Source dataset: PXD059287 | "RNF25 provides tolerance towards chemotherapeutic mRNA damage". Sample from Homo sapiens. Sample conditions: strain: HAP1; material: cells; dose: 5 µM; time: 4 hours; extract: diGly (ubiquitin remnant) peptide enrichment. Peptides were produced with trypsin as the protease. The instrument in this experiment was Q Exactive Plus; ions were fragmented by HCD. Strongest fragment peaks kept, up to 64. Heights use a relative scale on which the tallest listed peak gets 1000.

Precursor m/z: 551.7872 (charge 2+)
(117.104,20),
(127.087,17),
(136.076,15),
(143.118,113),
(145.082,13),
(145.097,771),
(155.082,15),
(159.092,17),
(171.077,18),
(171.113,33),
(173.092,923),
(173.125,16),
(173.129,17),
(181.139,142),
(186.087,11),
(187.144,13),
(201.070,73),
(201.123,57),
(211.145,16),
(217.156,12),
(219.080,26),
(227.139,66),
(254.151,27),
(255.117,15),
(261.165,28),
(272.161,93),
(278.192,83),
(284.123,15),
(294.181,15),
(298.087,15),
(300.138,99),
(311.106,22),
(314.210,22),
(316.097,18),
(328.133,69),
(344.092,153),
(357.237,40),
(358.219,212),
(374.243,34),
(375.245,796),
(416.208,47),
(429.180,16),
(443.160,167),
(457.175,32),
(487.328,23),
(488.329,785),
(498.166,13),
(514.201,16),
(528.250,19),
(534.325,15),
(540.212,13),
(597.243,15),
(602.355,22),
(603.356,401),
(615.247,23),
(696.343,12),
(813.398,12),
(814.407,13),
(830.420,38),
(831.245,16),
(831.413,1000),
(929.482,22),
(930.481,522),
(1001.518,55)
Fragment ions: [(181.139, "y1"), (278.192, "y2"), (375.245, "y3"), (488.329, "y4"), (603.356, "y5"), (831.413, "y6"), (416.208, "y6++"), (930.481, "y7"), (1001.518, "y8"), (173.092, "b2"), (272.161, "b3"), (615.247, "b5"), (261.165, "y2-NH3"), (357.237, "y3-H2O"), (358.219, "y3-NH3"), (813.398, "y6-H2O"), (155.082, "b2-H2O"), (254.151, "b3-H2O"), (145.097, "a2"), (143.118, "AV-CO internal"), (171.113, "AV internal"), (211.145, "IP internal"), (300.138, "VC[+125.0477]-CO internal"), (316.097, "C[+125.0477]D-CO internal"), (328.133, "VC[+125.0477] internal"), (344.092, "C[+125.0477]D internal"), (443.160, "VC[+125.0477]D internal"), (457.175, "C[+125.0477]DI internal"), (514.201, "AVC[+125.0477]D internal")]
Match: TAVC[+125.0477]DIPPR[+6.0201] (confidence 0.90)